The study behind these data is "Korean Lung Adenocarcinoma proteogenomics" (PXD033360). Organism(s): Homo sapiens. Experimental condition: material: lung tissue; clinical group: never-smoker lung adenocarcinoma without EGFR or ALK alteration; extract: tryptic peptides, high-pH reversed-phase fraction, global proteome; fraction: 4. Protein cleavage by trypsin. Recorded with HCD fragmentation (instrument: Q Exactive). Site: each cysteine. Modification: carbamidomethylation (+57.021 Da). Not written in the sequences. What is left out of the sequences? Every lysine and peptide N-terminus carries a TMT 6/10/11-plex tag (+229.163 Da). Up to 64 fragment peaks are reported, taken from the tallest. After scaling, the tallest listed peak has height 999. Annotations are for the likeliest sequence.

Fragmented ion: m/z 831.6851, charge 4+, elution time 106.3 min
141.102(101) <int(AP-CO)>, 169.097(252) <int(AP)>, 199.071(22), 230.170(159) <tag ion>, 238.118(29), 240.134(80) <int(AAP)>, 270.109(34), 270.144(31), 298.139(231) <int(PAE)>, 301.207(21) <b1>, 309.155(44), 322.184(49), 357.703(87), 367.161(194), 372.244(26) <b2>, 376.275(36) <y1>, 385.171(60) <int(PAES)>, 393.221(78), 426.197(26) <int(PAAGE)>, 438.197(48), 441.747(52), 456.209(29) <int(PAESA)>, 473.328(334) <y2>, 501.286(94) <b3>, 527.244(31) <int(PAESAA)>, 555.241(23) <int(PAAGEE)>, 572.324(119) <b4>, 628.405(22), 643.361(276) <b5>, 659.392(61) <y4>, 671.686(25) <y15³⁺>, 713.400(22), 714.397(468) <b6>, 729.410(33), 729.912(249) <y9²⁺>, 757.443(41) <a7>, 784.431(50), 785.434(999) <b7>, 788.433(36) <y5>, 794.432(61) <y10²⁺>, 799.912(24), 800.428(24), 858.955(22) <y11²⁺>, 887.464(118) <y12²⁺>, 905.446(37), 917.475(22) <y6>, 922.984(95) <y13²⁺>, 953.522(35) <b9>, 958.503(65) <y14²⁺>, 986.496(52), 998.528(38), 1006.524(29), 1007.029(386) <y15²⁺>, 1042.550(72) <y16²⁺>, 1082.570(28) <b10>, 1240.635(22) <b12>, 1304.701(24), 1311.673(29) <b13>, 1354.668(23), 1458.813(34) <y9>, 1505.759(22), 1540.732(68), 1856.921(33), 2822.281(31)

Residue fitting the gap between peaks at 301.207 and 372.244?
It works out to 71.037, which fits alanine (A) (residue mass 71.037).

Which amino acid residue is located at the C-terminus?
Lysine, K.

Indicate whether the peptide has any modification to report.
No, there is none to report.

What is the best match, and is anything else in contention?
AAEAAAAPAESAAPAAGEEPSKEEGEPK, probability 99%

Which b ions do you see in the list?
b1, b2, b3, b4, b5, b6, b7, b9, b10, b12 and b13.